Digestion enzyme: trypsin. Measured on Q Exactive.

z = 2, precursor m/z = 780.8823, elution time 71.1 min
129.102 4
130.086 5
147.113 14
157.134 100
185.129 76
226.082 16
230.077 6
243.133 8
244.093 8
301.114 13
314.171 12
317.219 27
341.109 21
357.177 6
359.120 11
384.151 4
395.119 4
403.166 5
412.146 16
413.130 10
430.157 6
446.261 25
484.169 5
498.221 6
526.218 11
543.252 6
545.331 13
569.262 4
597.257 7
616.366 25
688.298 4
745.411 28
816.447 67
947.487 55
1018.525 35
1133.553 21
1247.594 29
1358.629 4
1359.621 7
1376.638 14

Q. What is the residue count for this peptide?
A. It contains 15 residues.

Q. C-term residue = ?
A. Lysine, K.

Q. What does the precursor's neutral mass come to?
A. That works out to 1559.750 Da: (m/z − 1.00728) × 2.

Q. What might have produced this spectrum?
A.
1. ALENDAMAEAVEGIK (prob. 0.99)

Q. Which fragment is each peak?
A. 147.113 y1 | 317.219 y3 | 446.261 y4 | 545.331 y5 | 616.366 y6 | 745.411 y7 | 816.447 y8 | 947.487 y9 | 1018.525 y10 | 1133.553 y11 | 1247.594 y12 | 1376.638 y13 | 185.129 b2 | 314.171 b3 | 129.102 y1-H2O | 130.086 y1-NH3 | 1358.629 y13-H2O | 1359.621 y13-NH3 | 526.218 b5-NH3 | 597.257 b6-NH3 | 157.134 a2 | 226.082 int EN-H2O | 230.077 int ND | 243.133 int LE | 244.093 int EN | 301.114 int NDA | 341.109 int END-H2O | 357.177 int LEN | 359.120 int END | 403.166 int AMAE | 430.157 int ENDA